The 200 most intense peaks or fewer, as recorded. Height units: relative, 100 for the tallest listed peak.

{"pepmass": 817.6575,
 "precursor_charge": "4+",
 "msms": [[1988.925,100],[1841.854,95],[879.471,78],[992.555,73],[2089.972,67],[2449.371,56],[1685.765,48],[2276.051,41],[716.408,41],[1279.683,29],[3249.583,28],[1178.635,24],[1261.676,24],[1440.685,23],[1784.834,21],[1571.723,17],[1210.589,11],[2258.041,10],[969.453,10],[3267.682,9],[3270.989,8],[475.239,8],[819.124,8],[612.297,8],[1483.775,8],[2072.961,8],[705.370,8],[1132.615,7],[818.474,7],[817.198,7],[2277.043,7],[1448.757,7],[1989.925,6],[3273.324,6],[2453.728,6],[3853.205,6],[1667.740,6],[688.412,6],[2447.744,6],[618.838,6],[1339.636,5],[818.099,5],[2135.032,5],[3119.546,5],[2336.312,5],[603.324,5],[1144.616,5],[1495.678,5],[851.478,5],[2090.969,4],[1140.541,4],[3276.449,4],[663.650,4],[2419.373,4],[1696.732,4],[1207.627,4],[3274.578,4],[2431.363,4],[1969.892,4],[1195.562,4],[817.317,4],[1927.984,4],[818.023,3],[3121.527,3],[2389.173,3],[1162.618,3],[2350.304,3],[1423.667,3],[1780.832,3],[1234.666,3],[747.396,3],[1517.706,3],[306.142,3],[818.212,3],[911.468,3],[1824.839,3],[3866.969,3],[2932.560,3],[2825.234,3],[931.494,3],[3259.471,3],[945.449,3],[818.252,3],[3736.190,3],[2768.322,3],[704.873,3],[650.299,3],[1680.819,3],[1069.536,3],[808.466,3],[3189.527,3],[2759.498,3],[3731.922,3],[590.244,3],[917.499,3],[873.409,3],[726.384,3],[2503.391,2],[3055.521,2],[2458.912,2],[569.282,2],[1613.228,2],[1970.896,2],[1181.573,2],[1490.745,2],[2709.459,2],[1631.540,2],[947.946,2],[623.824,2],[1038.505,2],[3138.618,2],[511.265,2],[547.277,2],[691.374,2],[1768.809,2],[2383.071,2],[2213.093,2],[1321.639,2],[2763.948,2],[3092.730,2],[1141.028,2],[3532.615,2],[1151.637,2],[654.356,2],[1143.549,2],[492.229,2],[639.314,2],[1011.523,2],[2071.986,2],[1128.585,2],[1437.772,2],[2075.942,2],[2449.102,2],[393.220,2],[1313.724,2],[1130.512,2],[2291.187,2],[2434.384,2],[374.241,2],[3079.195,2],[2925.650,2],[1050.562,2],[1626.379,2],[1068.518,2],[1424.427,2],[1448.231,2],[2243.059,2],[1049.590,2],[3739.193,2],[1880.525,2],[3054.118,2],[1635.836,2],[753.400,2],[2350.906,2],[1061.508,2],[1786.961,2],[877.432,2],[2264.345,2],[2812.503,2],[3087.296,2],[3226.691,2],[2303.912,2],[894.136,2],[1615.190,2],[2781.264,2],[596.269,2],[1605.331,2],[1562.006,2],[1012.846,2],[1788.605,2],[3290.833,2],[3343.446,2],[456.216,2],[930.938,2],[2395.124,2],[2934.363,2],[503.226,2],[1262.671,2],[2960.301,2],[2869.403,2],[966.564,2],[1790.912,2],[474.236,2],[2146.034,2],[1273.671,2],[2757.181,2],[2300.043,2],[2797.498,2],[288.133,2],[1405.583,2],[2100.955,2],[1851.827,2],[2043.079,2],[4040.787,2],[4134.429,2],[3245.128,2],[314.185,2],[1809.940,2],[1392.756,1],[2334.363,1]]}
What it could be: {"RPVYSLYIWTFGVNMTEAAVEDLHHYR": 0.99}
Modified residues: none
Formula: C151H219N39O41S
Theoretical neutral mass: 3266.5971 Da
Precursor error: +1.1 ppm
Intensity explained: 61%
From protein: Phosphatidylserine decarboxylase proenzyme, mitochondrial (Pisd, Q8BSF4)
Protein positions: 134-160
Protein's organism: Mus musculus
Precursor neutral mass: 3266.601 Da
Peak assignments: 1988.925 (y17); 1841.854 (y16); 879.471 (b7); 992.555 (b8); 2089.972 (y18); 1685.765 (y14); 2276.051 (y19); 716.408 (b6); 1279.683 (b10); 1178.635 (b9); 1261.676 (b10-H2O); 1440.685 (y12); 1784.834 (y15); 1571.723 (y13); 1210.589 (y10); 2258.041 (y19-H2O); 969.453 (y7); 475.239 (y3); 612.297 (y4); 1483.775 (b12); 2072.961 (y18-NH3); 705.370 (b11-NH3++); 2277.043 (y19 13C); 1989.925 (y17 13C); 688.412 (a6); 1339.636 (y11); 603.324 (b5); 851.478 (a7); 2090.969 (y18 13C); 663.650 (y17+++); 1423.667 (y12-NH3); 306.142 (internal-TFG); 1824.839 (y16-NH3); 704.873 (b11-H2O++); 1068.518 (y8); 1262.671 (b10-H2O 13C); 288.133 (internal-WT)

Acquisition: The specimen is from Mus musculus. Sample details: treatment: proximity-dependent biotinylation of Lima1 interactors; extract: anti-biotin antibody enrichment of biotinylated peptides. Digestion of the proteins employed trypsin. Instrument for these spectra: timsTOF Pro. These are deconvoluted peaks, so an ion of higher charge, the precursor included, can appear at its 1+ m/z.